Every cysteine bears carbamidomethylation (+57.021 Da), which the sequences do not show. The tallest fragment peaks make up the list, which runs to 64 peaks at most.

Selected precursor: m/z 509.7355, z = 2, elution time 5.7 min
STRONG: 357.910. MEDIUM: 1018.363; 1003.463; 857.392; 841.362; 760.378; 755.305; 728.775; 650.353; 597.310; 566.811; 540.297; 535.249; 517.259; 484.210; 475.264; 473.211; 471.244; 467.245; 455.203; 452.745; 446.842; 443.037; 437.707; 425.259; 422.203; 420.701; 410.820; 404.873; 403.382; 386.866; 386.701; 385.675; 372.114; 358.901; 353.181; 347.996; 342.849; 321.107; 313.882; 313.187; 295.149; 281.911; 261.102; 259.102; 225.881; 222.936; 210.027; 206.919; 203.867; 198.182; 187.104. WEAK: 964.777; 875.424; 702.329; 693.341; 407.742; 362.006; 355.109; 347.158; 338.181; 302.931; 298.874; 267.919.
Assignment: GSNYGDIHR (probable)
PTMs: none
Matched intensity: 12%
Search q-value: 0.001
Precursor neutral mass: 1017.456 Da
Residues whose order the peaks leave open: G1-S2, I7-R9
Fragment assignments: 259.10 (b3) | 295.15 (y2-NH3) | 425.26 (y3) | 437.71 (y7 2+) | 540.30 (y4) | 597.31 (y5) | 760.38 (y6) | 857.39 (y7-NH3)

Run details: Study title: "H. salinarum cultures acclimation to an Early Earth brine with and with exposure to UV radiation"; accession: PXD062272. The biological source of the sample is Halobacterium salinarum NRC-1. Experimental condition: strain: NRC-1; material: cell envelope extract; extract: cell envelope proteins, tryptic digest. Digested with trypsin. What were the spectra measured on? maXis.